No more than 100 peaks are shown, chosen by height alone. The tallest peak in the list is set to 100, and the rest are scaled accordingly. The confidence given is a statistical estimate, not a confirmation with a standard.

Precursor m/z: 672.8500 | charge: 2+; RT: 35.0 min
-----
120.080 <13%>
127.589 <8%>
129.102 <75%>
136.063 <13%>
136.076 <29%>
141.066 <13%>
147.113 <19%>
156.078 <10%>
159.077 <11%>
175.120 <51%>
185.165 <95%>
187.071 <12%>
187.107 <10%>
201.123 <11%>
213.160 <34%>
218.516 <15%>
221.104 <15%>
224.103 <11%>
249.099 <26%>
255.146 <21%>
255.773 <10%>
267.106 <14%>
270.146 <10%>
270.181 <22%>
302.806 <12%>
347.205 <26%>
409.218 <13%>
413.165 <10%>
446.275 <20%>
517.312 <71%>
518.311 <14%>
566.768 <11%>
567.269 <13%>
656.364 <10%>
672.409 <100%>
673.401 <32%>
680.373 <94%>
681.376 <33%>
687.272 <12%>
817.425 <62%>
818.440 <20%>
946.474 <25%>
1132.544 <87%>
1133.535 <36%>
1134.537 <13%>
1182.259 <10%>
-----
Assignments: 185.165 [a2] | 680.373 [y6] | 1132.544 [y10] | 517.312 [y5] | 817.425 [y7] | 175.120 [y1] | 213.160 [b2] | 681.376 [y6 isotope] | 136.076 [immonium Y] | 347.205 [y3] | 946.474 [y8] | 270.181 [b3] | 446.275 [y4] | 518.311 [y5 isotope] | 567.269 [y10++ isotope] | 409.218 [y7++] | 187.071 [int GE] | 566.768 [y10++] | 159.077 [int GE-CO]
Top hit: IVGEEHYAVATR, very strong
Elemental formula: C59H93N17O19
Calculated monoisotopic mass: 1343.6834 Da
Precursor mass error: +1.5 ppm
Explained intensity: 57%
Bond coverage: 9 of 11
Precursor neutral mass: 1343.685 Da

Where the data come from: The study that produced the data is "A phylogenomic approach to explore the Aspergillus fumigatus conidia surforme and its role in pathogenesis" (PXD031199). Experimental condition: material: conidial surface peptides (trypsin shaving); medium: potato dextrose agar. Cleavage enzyme: trypsin. Mass spectrometer used: Q Exactive HF.